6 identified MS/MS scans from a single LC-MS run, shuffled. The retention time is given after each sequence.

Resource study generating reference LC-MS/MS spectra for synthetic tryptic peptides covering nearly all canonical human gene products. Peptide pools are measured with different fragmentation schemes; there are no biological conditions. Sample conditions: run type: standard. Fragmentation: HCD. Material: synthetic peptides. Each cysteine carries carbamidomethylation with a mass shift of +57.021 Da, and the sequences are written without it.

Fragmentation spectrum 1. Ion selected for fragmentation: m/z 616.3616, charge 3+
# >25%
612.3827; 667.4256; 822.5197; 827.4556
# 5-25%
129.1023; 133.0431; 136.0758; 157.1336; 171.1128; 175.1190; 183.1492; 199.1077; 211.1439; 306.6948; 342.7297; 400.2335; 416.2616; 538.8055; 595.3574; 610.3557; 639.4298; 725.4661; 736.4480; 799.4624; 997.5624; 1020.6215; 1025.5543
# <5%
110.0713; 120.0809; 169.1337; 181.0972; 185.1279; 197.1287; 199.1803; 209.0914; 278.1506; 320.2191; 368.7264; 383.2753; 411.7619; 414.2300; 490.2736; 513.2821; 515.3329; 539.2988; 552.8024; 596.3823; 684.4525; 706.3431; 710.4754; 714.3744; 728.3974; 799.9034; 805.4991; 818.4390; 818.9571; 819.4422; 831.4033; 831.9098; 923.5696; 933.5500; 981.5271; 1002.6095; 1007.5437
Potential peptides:
1) LLRVGGACPTPLPVLQR [0.99]
Explained peaks: 133.0431 (immonium C(cam)); 169.1337 (int. PV-CO); 171.1128 (int. PT-CO); 175.1190 (y1); 181.0972 (int. PT-H2O); 183.1492 (int. PL-CO); 197.1287 (int. PV); 199.1077 (int. PT); 199.1803 (a2); 211.1439 (int. PL); 306.6948 (y5^2); 383.2753 (b3); 411.7619 (y7^2); 414.2300 (b8^2); 416.2616 (y3); 513.2821 (b10^2); 515.3329 (y4); 552.8024 (b11-H2O^2); 595.3574 (y5-NH3); 596.3823 (b6); 610.3557 (parent-H2O^3); 612.3827 (y5); 639.4298 (a7); 667.4256 (b7); 725.4661 (y6); 799.4624 (a8); 805.4991 (y7-NH3); 822.5197 (y7); 827.4556 (b8); 923.5696 (y8); 997.5624 (a10); 1002.6095 (y9-H2O); 1007.5437 (b10-H2O); 1020.6215 (y9); 1025.5543 (b10)
Eluted at 40.7 min

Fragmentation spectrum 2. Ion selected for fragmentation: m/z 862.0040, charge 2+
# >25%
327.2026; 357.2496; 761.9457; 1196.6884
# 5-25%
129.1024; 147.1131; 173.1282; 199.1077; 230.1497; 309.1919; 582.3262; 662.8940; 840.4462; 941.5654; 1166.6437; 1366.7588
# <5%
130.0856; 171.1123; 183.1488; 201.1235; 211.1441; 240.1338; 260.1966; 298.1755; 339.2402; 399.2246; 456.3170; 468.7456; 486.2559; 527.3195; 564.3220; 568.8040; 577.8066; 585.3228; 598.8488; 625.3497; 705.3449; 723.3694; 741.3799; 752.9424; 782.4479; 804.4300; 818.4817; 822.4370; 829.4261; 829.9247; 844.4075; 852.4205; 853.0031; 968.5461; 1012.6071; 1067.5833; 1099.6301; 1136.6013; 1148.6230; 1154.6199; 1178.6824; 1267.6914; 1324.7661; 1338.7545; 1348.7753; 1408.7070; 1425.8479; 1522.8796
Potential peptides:
1) SLPTKPSAPSTSIVPIK [0.99]
Explained peaks: 129.1024 (y1-H2O); 130.0856 (y1-NH3); 147.1131 (y1); 171.1123 (int. PT-CO); 173.1282 (a2); 183.1488 (int. LP-CO); 199.1077 (int. PT); 201.1235 (b2); 211.1441 (int. LP); 230.1497 (int. TK); 260.1966 (y2); 298.1755 (b3); 309.1919 (int. PTK-H2O); 327.2026 (int. PTK); 339.2402 (y3-H2O); 357.2496 (y3); 399.2246 (b4); 456.3170 (y4); 486.2559 (int. PSTSI); 527.3195 (b5); 568.8040 (b12-H2O^2); 577.8066 (b12^2); 582.3262 (int. PTKPSA); 585.3228 (int. PSTSIV); 598.8488 (y12^2); 625.3497 (b13-H2O^2); 662.8940 (y13^2); 752.9424 (y15-H2O^2); 761.9457 (y15^2); 782.4479 (b8); 818.4817 (y16^2); 853.0031 (parent-H2O^2); 941.5654 (y9); 1012.6071 (y10); 1067.5833 (b11); 1099.6301 (y11); 1136.6013 (b12-H2O); 1154.6199 (b12); 1178.6824 (y12-H2O); 1196.6884 (y12); 1267.6914 (b13); 1366.7588 (b14); 1425.8479 (y14); 1522.8796 (y15)
Eluted at 33.9 min

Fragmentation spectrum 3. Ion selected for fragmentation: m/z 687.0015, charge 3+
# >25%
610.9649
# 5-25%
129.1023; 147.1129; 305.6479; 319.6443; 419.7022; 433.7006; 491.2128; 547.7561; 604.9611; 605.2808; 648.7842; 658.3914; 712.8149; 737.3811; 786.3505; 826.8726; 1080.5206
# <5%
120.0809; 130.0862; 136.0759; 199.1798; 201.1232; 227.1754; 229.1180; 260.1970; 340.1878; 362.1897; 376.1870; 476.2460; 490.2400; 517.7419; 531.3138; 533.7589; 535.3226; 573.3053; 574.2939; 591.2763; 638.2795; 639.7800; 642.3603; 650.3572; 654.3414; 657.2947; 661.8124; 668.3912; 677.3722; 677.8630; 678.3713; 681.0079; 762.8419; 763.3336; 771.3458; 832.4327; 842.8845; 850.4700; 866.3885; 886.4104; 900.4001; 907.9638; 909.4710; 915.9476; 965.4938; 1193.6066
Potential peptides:
1) LDPRCSHLDDLSDQFIK [0.99]
Explained peaks: 120.0809 (immonium F); 129.1023 (y1-H2O); 130.0862 (y1-NH3); 147.1129 (y1); 201.1232 (a2); 229.1180 (b2); 260.1970 (y2); 433.7006 (b7^2); 490.2400 (b8^2); 535.3226 (y4); 547.7561 (b9^2); 610.9649 (y15^3); 638.2795 (int. PRCSH); 650.3572 (y5); 661.8124 (b11^2); 681.0079 (parent-H2O^3); 737.3811 (y6); 762.8419 (b13^2); 826.8726 (b14^2); 850.4700 (y7); 866.3885 (b7); 900.4001 (b15^2); 915.9476 (y15^2); 965.4938 (y8); 1080.5206 (y9); 1193.6066 (y10)
Eluted at 37.5 min

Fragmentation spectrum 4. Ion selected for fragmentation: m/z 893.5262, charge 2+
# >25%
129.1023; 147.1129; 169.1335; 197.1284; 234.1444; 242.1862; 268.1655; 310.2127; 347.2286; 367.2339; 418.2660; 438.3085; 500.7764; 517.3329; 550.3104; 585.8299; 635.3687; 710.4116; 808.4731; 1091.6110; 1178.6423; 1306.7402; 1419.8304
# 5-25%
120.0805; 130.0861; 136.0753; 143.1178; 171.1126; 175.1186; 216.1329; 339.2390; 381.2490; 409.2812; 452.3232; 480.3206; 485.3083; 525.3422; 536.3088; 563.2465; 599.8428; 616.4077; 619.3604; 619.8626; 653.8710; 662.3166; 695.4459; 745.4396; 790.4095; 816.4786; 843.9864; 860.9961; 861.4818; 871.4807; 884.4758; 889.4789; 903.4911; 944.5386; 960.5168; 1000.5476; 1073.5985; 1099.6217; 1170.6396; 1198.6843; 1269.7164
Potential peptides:
1) VAPVLKSFQAEVVALSK [0.99]
Explained peaks: 120.0805 (immonium F); 129.1023 (y1-H2O); 130.0861 (y1-NH3); 143.1178 (a2); 147.1129 (y1); 169.1335 (int. PV-CO); 171.1126 (b2); 197.1284 (int. PV); 216.1329 (y2-H2O); 234.1444 (y2); 242.1862 (int. LK); 268.1655 (b3); 310.2127 (int. PVL); 339.2390 (a4); 347.2286 (y3); 367.2339 (b4); 381.2490 (int. APVL); 418.2660 (y4); 438.3085 (int. PVLK); 452.3232 (a5); 480.3206 (b5); 517.3329 (y5); 525.3422 (int. PVLKS); 585.8299 (b11^2); 616.4077 (y6); 635.3687 (b12^2); 653.8710 (y12^2); 695.4459 (b7); 710.4116 (y13^2); 745.4396 (y7); 808.4731 (y15^2); 816.4786 (y8); 843.9864 (y16^2); 944.5386 (y9); 1073.5985 (y10-H2O); 1091.6110 (y10); 1170.6396 (b11); 1178.6423 (y11); 1269.7164 (b12); 1306.7402 (y12); 1419.8304 (y13)
Eluted at 49.7 min

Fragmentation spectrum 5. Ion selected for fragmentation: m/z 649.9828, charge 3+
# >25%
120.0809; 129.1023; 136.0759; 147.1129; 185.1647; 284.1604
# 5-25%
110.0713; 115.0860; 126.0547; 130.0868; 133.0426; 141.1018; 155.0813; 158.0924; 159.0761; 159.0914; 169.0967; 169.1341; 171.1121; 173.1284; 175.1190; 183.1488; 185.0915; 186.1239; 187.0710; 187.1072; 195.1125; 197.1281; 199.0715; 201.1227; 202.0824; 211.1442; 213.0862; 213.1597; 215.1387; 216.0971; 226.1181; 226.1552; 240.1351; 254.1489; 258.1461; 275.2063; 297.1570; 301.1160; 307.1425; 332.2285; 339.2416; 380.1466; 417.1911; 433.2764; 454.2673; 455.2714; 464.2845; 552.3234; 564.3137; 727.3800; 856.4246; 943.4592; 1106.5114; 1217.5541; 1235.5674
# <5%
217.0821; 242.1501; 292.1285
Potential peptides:
1) IVGENSLEYSEYMTGKK [0.99]
Explained peaks: 129.1023 (y1-H2O); 130.0868 (y1-NH3); 136.0759 (immonium Y); 147.1129 (y1); 185.1647 (a2); 213.1597 (b2); 275.2063 (y2); 301.1160 (int. GEN); 332.2285 (y3); 380.1466 (int. EYS); 433.2764 (y4); 564.3137 (y5); 727.3800 (y6); 856.4246 (y7); 943.4592 (y8); 1106.5114 (y9); 1217.5541 (y10-H2O); 1235.5674 (y10)
Eluted at 33.2 min

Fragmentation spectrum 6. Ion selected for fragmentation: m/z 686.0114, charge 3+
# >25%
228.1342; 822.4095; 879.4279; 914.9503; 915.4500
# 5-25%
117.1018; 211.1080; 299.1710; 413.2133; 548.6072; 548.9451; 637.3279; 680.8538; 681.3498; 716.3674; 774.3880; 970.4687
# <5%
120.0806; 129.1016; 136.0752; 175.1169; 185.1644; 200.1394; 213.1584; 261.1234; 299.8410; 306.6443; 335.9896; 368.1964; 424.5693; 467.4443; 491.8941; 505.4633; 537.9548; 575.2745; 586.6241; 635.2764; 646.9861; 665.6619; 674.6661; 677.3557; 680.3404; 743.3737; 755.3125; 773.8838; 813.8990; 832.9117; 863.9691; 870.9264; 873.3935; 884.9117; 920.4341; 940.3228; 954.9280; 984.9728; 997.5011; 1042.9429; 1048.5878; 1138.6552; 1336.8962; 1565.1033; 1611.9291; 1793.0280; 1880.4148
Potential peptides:
1) VQANPDASPWLWRSCLR [0.99]
Explained peaks: 175.1169 (y1); 200.1394 (a2); 211.1080 (b2-NH3); 228.1342 (b2); 299.1710 (b3); 413.2133 (b4); 586.6241 (y14^3); 637.3279 (y9^2); 680.3404 (parent-NH3^3); 680.8538 (y10^2); 681.3498 (y10^2 isotope); 716.3674 (y11^2); 773.8838 (y12^2); 774.3880 (y12^2 isotope); 813.8990 (y13-NH3^2); 822.4095 (y13^2); 870.9264 (y14-NH3^2); 879.4279 (y14^2); 884.9117 (b15^2); 914.9503 (y15^2); 915.4500 (y15^2 isotope); 970.4687 (y16-NH3^2)
Eluted at 40.9 min